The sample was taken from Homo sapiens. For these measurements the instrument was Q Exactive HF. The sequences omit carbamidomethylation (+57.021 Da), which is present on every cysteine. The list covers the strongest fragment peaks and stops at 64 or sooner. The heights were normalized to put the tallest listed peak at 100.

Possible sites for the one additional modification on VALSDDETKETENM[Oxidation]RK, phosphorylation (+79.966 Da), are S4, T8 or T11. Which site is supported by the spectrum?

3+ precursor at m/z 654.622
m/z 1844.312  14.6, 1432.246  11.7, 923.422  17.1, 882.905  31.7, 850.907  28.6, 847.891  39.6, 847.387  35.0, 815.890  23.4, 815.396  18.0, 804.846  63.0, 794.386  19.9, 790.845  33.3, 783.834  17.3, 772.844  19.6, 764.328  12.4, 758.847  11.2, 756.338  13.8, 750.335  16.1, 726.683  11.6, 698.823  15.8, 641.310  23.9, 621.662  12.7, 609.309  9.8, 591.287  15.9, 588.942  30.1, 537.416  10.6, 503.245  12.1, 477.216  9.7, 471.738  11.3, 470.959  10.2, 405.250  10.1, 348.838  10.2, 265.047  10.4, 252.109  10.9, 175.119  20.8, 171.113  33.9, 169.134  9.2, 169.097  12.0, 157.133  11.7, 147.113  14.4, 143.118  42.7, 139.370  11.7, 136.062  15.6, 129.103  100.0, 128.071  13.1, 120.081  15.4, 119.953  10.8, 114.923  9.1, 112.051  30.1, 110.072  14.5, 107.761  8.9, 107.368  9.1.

Ion(s) y10 2+ at 641.310, y11 2+ at 698.823 and y12 2+ at 756.338: match for S4, no match for T8. There is a fit between y10 2+ at 641.310, y6 at 794.386 and y7 at 923.422 and S4, and none between y10 2+ at 641.310, y6 at 794.386 and y7 at 923.422 and T11. It is on S4, making the peptide VALS[Phospho]DDETKETENM[Oxidation]RK.

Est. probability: 0.99
What each peak is: 129.103 y1-H2O, 143.118 a2, 147.113 y1, 171.113 b2, 609.309 y10-CH4SO 2+, 641.310 y10 2+, 698.823 y11 2+, 756.338 y12 2+, 790.845 y13-H3PO4 2+, 794.386 y6, 847.387 y14-H3PO4 2+, 847.891 y14-H3PO4 2+ iso1, 882.905 y15-H3PO4 2+, 923.422 y7